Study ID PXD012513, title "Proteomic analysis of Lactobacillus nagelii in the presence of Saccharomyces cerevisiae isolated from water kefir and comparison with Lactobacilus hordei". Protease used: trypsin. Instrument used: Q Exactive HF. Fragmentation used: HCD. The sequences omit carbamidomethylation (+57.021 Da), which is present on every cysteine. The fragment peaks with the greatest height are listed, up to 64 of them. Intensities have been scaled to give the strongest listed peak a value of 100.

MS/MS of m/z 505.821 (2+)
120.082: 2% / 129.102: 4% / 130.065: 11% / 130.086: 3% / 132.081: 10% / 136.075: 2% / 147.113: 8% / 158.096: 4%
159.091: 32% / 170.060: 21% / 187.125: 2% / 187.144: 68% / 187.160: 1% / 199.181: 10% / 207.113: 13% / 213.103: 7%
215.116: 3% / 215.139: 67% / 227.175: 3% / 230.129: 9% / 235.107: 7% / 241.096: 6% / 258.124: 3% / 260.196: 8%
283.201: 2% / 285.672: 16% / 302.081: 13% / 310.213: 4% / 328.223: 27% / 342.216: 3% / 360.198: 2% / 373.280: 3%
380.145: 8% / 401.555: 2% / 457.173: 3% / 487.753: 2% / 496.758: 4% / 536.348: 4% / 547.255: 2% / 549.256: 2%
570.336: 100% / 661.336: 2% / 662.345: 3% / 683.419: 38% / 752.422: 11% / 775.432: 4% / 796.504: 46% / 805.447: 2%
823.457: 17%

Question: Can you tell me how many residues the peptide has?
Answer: Residue count: 9.

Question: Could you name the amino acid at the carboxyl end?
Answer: Arginine, written R.

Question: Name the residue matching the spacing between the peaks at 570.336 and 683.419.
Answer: A residue mass of 113.084, that of leucine or isoleucine (L/I), matches the observed gap of 113.083.

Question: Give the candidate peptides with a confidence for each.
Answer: TLILPLQGR (secure, 99%)

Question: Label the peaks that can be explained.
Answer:
360.198: y3+ +QGR
570.336: y5+ +PL
285.672: y5++
683.419: y6+ +L
342.216: y6++
796.504: y7+ +I
215.139: b2+ +TL
328.223: b3+ +I
215.116: y2-NH3+
310.213: b3-H2O+
187.144: a2+
199.181: internal LI-CO
227.175: internal LI

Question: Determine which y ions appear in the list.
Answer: y3, y5, y6 and y7.

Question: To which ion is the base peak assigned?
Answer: For m/z 570.336, the assignment is y5+: the last 5 residues (PLQGR), charge 1+.